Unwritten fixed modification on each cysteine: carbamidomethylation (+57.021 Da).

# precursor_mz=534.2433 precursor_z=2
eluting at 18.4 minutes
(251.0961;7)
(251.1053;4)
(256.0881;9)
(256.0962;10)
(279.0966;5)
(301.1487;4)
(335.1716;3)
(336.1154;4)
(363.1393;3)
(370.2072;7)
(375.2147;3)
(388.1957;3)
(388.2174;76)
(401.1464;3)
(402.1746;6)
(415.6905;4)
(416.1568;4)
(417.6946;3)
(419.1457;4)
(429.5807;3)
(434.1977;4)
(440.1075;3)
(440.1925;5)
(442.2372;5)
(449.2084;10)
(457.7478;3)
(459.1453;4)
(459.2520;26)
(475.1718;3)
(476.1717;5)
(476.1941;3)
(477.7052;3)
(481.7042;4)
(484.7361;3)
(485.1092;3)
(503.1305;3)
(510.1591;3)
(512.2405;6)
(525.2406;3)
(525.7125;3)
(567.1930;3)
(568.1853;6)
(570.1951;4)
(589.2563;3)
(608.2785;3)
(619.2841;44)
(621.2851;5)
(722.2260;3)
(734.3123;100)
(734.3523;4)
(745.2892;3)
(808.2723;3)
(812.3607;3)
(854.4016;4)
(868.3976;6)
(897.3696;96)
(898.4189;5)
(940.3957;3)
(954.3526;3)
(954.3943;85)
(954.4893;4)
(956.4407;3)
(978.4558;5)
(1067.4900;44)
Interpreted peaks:
- y(4), 388.2174
- y(5) +A, 459.2520
- y(6) +C, 619.2841
- y(7) +D, 734.3123
- y(8) +Y, 897.3696
- y(9) +G, 954.3943
- y(9)(2+), 477.7052
- b(4), 449.2084
- y(4)-18, 370.2072
- y(5)-17, 442.2372
- y(8)-18(2+), 440.1925
- precursor-18(2+), 525.2406
- int. YD, 279.0966
- int. GYD, 336.1154
- int. CAPS, 416.1568
- int. YDCA, 510.1591
Leading candidate: LGYDCAPSGK, probability 99%
Formula: C45H70N12O16S; Precursor error: -3.1 ppm; Explained intensity: 68%; Cleavages seen: 6 of 9; Source protein: N-acetylmuramoyl-L-alanine amidase (CCNA_02650, A0A0H3CAA9); Position in protein: 191-200; Measured neutral mass: 1066.472 Da; Order taken from the database: P7-K10

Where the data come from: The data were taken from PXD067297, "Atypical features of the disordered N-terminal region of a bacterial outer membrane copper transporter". Sample source (organism): Caulobacter vibrioides NA1000. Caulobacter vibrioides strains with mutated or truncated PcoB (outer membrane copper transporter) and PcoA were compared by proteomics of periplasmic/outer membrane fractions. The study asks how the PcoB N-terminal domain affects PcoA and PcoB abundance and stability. Recorded for this sample: strain: NA1000; medium: PYE. The enzyme used for digestion was trypsin. Instrument used: timsTOF Pro.